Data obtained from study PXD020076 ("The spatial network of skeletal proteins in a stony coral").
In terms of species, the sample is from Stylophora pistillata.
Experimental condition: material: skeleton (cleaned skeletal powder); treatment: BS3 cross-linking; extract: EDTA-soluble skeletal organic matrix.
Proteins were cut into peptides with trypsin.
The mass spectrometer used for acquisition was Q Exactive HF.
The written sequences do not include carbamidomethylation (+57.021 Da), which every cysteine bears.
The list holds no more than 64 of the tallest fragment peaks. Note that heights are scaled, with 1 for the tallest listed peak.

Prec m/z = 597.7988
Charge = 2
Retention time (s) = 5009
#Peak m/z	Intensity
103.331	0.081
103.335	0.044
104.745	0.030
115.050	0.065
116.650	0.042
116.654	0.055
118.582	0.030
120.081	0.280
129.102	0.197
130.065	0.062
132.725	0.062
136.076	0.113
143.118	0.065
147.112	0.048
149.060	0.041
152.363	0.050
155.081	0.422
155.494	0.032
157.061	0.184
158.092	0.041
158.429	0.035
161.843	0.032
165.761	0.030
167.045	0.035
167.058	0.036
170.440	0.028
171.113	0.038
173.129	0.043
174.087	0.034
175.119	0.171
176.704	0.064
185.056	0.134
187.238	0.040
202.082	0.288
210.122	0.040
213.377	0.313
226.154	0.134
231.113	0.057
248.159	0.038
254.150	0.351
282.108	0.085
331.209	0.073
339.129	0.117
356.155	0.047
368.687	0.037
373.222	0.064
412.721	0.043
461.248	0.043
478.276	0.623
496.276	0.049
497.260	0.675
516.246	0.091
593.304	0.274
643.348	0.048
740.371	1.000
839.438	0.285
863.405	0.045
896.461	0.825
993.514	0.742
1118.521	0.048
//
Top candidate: SNPGVFDFGVR, 0.99
Formula: C54H79N15O16
Monoisotopic mass: 1193.5829 Da
Matched intensity: 73%
Bond coverage: 8 of 10
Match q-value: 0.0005
Source protein: MACPF domain-containing protein (AWC38_SpisGene8915, A0A2B4SBI8)
Stretches of unproven order: S1-N2, G9-V10
Labelled peaks:
175.119 y1
331.209 y3
478.276 y4
593.304 y5
740.371 y6
839.438 y7
896.461 y8
993.514 y9
497.260 y9^2
202.082 b2
356.155 b4
158.092 y1-NH3
461.248 y4-NH3
185.056 b2-NH3
282.108 b3-NH3
339.129 b4-NH3
174.087 a2
155.081 PG internal
254.150 PGV internal
516.246 PGVFD internal
120.081 imm(F)